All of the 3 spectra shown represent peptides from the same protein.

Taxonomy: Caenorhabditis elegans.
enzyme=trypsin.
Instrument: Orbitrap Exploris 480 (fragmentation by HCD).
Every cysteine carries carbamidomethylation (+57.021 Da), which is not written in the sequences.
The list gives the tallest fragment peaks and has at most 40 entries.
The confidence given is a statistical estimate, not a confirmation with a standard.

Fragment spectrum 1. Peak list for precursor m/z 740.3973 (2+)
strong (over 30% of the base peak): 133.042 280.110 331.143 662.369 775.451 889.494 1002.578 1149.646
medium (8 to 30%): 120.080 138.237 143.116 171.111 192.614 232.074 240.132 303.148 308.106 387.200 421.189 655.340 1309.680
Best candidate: VACFLNLSDLSLK
Reliability: 99%
Peak assignments:
ion	m/z
F immonium	120.080
C(cam) immonium	133.042
a2	143.116
b2	171.111
internal-AC	232.074
internal-CF-CO	280.110
a3	303.148
internal-CF	308.106
b3	331.143
internal-CFL	421.189
y11(2+)	655.340
y6	662.369
y7	775.451
y8	889.494
y9	1002.578
y10	1149.646
y11	1309.680

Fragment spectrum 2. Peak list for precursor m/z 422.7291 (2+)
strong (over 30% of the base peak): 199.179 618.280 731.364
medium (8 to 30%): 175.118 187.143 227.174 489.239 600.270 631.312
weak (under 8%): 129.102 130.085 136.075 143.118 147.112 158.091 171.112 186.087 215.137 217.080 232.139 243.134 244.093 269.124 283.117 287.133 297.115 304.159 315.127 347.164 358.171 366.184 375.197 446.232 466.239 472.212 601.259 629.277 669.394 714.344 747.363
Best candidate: ILENAER
Reliability: 99%
Peak assignments:
ion	m/z
y1-NH3	158.091
y1	175.118
internal-NA	186.087
a2	199.179
internal-LE-CO	215.137
b2	227.174
internal-LE	243.134
internal-EN	244.093
y2-NH3	287.133
internal-ENA-H2O	297.115
y2	304.159
internal-ENA	315.127
y3-NH3	358.171
y6(2+)	366.184
y3	375.197
y4-NH3	472.212
y4	489.239
y5-H2O	600.270
y5-NH3	601.259
y5	618.280
y6-NH3	714.344
y6	731.364

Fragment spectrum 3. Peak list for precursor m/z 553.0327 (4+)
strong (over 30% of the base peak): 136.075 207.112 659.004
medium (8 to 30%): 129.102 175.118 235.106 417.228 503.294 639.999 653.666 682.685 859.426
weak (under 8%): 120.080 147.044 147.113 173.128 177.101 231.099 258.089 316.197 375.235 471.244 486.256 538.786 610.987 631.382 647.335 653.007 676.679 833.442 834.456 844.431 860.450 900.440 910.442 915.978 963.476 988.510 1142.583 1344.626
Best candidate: YAGSIEDRIELESDKQTVR
Reliability: 99%
Peak assignments:
ion	m/z
Y immonium	136.075
y1	175.118
a2	207.112
b2	235.106
y5(2+)	316.197
y3	375.235
y7(2+)	417.228
y4	503.294
y15(3+)	610.987
y5	631.382
y16(3+)	639.999
y17(3+)	659.004
y18(3+)	682.685
y7	833.442
y14(2+)	859.426
y15(2+)	915.978

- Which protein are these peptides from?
  Probable DNA polymerase delta small subunit (F12F6.7, Q19366).

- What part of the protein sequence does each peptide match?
  ILENAER (48-54), YAGSIEDRIELESDKQTVR (118-136), VACFLNLSDLSLK (431-443).

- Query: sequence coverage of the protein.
  Sequence coverage: 39/451 residues, 9%.